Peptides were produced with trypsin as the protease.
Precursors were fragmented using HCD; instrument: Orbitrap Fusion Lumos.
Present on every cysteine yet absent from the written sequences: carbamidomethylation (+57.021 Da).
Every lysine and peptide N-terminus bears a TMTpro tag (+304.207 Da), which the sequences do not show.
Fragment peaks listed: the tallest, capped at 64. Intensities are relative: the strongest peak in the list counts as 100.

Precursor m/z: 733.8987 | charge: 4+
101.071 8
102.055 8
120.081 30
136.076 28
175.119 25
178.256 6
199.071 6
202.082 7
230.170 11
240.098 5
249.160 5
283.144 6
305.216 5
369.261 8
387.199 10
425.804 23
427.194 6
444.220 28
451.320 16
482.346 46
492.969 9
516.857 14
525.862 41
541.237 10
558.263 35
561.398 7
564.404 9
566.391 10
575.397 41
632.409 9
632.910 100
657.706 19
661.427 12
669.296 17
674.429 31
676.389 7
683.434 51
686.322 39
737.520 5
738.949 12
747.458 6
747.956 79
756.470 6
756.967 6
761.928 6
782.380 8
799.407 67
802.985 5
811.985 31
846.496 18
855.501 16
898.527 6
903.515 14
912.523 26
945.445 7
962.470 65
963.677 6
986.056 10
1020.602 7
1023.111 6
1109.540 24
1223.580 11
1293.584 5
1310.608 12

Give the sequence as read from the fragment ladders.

The precursor at m/z 733.8987, charge 4+, has a neutral mass of 2931.566 Da.

Stepping through the y ions from the C-terminus, beginning from water plus a proton (19.018):
y1 175.119: +156.101 = R
y3 387.199: +212.080 = possibly D + P (order not shown)
y4 444.220: +57.021 = G
y5 558.263: +114.043 = N
y6 686.322: +128.059 = Q
y7 799.407: +113.085 = L/I
y8 962.470: +163.063 = Y
y9 1109.540: +147.070 = F
y10 1223.580: +114.040 = N
y11 1310.608: +87.028 = S
From the last y ion to the whole peptide (MH+): 1621.96 = a stretch of undetermined residues

Reading the b ions from the N-terminus, with a proton (1.007) as the start:
b1 737.520: +736.513 = K(+304.21) with the terminal +304.21
b3 963.677: +226.157 = possibly L/I + L/I

From b 963.677, y 1310.608 and the neutral mass: 659.30 = a stretch of undetermined residues

Reading, N- to C-terminus: K[226.157][659.30]SNFYLQNG[212.080]R (unresolved stretches are given as masses). Each L may be isoleucine.

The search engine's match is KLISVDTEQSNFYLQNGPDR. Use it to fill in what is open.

LI accounts for the 226.157 gap (calc. 226.168).
SVDTEQ accounts for the 659.30 gap (calc. 659.276).
PD accounts for the 212.080 gap (calc. 212.080).
Whole peptide: calculated 2931.559 Da, measured 2931.566.

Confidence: secure
Fragment matches:
101.07,imm Q
102.06,imm E
120.08,imm F
136.08,imm Y
175.12,y1+
202.08,internal SN
305.22,whole tag
369.26,b1++
387.20,y3+
425.80,b2++
427.19,y4-NH3+
444.22,y4+
482.35,b3++
516.86,b4-H2O++
525.86,b4++
541.24,y5-NH3+
558.26,y5+
566.39,b5-H2O++
575.40,b5++
632.91,b6++
669.30,y6-NH3+
674.43,b7-H2O++
683.43,b7++
686.32,y6+
737.52,b1+
738.95,b8-H2O++
747.96,b8++
782.38,y7-NH3+
799.41,y7+
802.99,b9-H2O++
811.99,b9++
846.50,b10-H2O++
855.50,b10++
903.52,b11-H2O++
912.52,b11++
945.45,y8-NH3+
962.47,y8+
963.68,b3+
986.06,b12++
1109.54,y9+
1223.58,y10+
1293.58,y11-NH3+
1310.61,y11+